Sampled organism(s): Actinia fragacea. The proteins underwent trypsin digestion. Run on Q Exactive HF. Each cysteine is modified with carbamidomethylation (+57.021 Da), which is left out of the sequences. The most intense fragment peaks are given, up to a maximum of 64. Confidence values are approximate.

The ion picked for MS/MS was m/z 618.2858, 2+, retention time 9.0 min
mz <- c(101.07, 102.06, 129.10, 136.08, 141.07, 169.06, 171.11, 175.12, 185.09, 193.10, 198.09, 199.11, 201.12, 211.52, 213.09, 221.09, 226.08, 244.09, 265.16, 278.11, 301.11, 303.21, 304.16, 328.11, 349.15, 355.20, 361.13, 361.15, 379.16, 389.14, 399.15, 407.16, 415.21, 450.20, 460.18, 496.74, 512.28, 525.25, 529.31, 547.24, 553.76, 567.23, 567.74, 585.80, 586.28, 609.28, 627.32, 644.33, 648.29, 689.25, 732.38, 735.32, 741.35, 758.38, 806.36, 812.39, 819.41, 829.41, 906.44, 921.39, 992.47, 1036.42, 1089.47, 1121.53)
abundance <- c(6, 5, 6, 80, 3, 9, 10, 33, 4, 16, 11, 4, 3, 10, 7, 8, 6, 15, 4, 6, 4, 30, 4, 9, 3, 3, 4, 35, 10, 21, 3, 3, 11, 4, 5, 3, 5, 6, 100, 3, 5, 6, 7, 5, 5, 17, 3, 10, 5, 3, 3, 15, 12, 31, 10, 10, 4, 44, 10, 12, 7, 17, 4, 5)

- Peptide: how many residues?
  11 residues in total.

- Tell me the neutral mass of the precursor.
  Computed: 1234.557 Da. Method: (m/z − 1.00728) × 2.

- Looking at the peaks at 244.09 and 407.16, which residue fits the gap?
  Subtraction gives 163.07, which matches the residue mass of tyrosine (Y) (163.06).

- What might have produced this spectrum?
  EGGYANDPEKR
Certainty: 0.99

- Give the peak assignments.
  y4 = 529.31, Y immonium = 136.08, y7 = 829.41, y1 = 175.12, y6 = 758.38, y2 = 303.21, b4-18 = 389.14, prec-18(2+) = 609.28, internal GY-28 = 193.10, b3 = 244.09, y6-17 = 741.35, y7(2+) = 415.21, y7-17 = 812.39, y5 = 644.33, a4 = 379.16, b2-18 = 169.06, internal GY = 221.09, internal DP = 213.09, y8 = 992.47, b3-18 = 226.08, internal GGY = 278.11, y9(2+) = 525.25, b5-18 = 460.18, y4-17 = 512.28, y10(2+) = 553.76, a1 = 102.06, internal AND = 301.11, internal DP-28 = 185.09, b4 = 407.16, internal YAN = 349.15, y8(2+) = 496.74, internal PEK = 355.20, b7-18 = 689.25

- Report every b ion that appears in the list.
  b3 and b4.

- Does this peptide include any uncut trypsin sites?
  Yes, 1: after K10.

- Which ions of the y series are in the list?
  y1, y2, y4, y5, y6, y7, y8, y9 and y10.

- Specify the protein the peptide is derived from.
  Calpain-5-like (LOC116301588, A0A6P8IIL7, Actinia tenebrosa), residues 203 to 213.